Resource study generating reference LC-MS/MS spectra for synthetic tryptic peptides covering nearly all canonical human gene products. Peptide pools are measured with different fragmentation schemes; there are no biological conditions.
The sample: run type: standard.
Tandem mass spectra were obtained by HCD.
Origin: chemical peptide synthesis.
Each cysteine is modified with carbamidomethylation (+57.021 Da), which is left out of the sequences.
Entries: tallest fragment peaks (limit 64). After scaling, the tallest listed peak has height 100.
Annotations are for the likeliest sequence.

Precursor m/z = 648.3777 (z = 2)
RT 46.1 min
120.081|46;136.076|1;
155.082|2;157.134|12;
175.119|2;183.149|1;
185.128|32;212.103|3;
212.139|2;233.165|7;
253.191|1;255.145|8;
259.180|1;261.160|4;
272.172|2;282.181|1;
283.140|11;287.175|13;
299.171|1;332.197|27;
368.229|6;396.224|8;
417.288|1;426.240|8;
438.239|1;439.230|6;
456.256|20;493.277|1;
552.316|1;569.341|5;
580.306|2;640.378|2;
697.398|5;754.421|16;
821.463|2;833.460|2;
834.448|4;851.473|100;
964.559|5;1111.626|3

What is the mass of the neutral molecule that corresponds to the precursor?
Neutral mass: 1294.741 Da; formula: (m/z − 1.00728) × 2.

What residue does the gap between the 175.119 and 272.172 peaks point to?
Subtraction gives 97.053, which matches the residue mass of proline (P) (97.053).

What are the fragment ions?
[(120.081, "Imm-F"), (155.082, "int. PG"), (157.134, "a2"), (175.119, "y1"), (185.128, "b2"), (212.103, "int. PGG"), (233.165, "int. LF-CO"), (255.145, "y2-NH3"), (261.160, "int. LF"), (272.172, "y2"), (282.181, "int. ALP"), (283.140, "int. PGGA"), (299.171, "int. GGAL"), (332.197, "b3"), (396.224, "int. PGGAL"), (426.240, "y9 2+"), (439.230, "y4-NH3"), (456.256, "y4"), (493.277, "int. PGGALP"), (552.316, "y5-NH3"), (569.341, "y5"), (640.378, "y6"), (697.398, "y7"), (754.421, "y8"), (833.460, "y9-H2O"), (834.448, "y9-NH3"), (851.473, "y9"), (964.559, "y10"), (1111.626, "y11")]

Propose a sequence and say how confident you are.
ALFLPGGALPSPR 99%